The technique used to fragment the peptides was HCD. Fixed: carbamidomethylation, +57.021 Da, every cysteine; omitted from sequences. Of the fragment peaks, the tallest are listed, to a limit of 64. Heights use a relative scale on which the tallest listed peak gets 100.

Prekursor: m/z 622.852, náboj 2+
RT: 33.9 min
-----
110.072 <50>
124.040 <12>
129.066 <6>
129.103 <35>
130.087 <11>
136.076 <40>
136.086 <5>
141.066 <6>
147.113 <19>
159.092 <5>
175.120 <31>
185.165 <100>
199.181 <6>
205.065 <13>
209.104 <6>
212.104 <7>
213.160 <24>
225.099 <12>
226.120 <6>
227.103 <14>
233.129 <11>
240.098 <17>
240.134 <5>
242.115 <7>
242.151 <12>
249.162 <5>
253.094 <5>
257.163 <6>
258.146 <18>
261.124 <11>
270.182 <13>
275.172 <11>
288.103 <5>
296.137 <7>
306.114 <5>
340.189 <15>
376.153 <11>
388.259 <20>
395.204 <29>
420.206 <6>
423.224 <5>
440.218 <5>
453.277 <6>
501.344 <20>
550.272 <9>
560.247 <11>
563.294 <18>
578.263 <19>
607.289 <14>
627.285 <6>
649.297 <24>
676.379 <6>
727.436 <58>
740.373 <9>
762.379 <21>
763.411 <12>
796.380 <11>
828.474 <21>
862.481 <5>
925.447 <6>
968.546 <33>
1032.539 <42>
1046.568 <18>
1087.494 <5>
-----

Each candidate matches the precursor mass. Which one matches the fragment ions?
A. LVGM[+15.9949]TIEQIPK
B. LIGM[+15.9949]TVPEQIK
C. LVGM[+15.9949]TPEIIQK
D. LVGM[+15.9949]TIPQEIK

Select C (LVGM[+15.9949]TPEIIQK). Per candidate, the matched b and y ions number 6 for A, 2 for B, 9 for C and 6 for D.

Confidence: 99%
Marked peaks: 129.10 y1-H2O, 130.09 y1-NH3, 147.11 y1, 185.17 a2, 213.16 b2, 257.16 y2-H2O, 258.15 y2-NH3, 270.18 b3, 275.17 y2, 288.10 int. GM[+15.9949]T-H2O, 306.11 int. GM[+15.9949]T, 340.19 int. PEI, 388.26 y3, 501.34 y4, 727.44 y6, 828.47 y7, 968.55 y9-CH4SO, 1032.54 y9